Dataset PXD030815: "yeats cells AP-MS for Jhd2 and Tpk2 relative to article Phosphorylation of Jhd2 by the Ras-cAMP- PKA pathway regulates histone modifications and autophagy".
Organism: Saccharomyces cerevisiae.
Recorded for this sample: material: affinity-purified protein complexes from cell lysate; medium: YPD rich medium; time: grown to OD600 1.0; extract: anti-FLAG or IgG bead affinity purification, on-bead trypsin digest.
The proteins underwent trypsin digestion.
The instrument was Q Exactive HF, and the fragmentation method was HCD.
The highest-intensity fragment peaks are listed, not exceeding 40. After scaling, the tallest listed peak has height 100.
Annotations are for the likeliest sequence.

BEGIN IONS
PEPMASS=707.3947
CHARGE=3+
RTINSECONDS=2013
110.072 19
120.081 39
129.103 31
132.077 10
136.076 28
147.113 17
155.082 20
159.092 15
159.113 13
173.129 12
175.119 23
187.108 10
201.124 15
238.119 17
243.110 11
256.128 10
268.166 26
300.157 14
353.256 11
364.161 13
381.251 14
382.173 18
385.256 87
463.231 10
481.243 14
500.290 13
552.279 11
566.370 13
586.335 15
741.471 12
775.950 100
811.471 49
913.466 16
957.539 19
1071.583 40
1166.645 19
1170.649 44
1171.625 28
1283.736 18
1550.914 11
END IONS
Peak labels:
y1 175.12
y3 385.26
y4 500.29
y6 741.47
y8 957.54
y9 1071.58
y10 1170.65
y11 1283.74
y14++ 775.95
y15++ 811.47
b5-H2O 382.17
b6-H2O 481.24
b7-H2O 552.28
int. GP 155.08
int. TV-CO 173.13
int. TV 201.12
int. PGT-H2O 238.12
int. PGT 256.13
int. VAP 268.17
int. PGLI 381.25
Best candidate: SGPGTVAPGLIVNSELKDPLR 0.99
Molecular formula: C93H158N26O30 | Monoisotopic mass: 2119.1637 Da | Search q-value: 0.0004 | Source protein: Protein transport protein SEC23 (SEC23, P15303) | Neutral mass: 2119.162 Da | Specificity: one end was not made by the enzyme | Order not fixed by the main ion series: S1-V6, P8-L10, S14-E15, L16-K17, P19-L20